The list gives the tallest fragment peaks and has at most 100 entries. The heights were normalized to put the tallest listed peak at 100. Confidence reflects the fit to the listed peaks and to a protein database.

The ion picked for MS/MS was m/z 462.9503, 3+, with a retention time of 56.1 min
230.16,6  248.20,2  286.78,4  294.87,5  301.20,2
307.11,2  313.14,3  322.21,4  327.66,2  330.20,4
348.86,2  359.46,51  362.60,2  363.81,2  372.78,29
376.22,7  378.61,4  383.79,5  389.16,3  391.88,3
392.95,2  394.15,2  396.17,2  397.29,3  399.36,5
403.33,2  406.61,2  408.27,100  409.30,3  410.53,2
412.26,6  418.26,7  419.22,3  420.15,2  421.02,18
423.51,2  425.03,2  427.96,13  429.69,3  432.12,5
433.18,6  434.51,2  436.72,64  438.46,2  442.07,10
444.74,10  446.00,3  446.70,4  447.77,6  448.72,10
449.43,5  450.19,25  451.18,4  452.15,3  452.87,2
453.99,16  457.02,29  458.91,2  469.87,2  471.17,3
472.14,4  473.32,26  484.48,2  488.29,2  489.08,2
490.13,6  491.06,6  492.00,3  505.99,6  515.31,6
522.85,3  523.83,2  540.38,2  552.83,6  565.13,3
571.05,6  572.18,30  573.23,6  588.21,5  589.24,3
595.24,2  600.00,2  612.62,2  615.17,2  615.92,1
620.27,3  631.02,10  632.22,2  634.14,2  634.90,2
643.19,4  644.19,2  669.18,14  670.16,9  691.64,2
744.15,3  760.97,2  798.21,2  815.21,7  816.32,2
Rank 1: [+229.1629]-DQVATLGPK[+229.1629]
Est. probability: 35%
Competing matches: none in contention
Ion assignments:
y6++	408.27
b3	572.18
y5++ or b5++	372.78
parent-H2O+++	457.02
y2	473.32
b7-H2O++ or y7-H2O++	448.72
y1	376.22
b3 isotope	573.23

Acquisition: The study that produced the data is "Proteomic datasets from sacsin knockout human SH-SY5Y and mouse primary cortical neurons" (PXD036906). Organism: Mus musculus. Peptides were generated by digestion with trypsin. MS/MS fragmentation: CID. Fragment tolerance: 0.5 m/z.